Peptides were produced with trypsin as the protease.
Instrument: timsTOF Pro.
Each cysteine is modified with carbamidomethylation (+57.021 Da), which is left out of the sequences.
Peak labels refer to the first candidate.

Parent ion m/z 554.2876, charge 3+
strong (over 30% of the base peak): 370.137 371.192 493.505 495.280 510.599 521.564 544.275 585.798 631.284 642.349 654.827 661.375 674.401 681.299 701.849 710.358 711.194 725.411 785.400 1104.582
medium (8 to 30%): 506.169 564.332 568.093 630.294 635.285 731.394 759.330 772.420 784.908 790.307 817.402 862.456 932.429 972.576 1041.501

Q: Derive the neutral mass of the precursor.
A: The calculation (m/z − 1.00728) × 3 returns 1659.841 Da.

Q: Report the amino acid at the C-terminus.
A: Lysine, symbol K.

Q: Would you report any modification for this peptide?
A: The answer is no.

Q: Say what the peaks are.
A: y4 564.33, y5 661.38, y8^2 495.28, y9 1104.58, y11^2 710.36, b3 371.19, y6-18 772.42, y9-17^2 544.28, y11-17^2 701.85

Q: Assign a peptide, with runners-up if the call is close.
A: LQEWDKAEPNFRK, high, 99%

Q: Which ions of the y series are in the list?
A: y4, y5, y8, y9 and y11.

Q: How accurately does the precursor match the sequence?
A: Theoretical m/z = 554.2862, thus error = +2.4 ppm.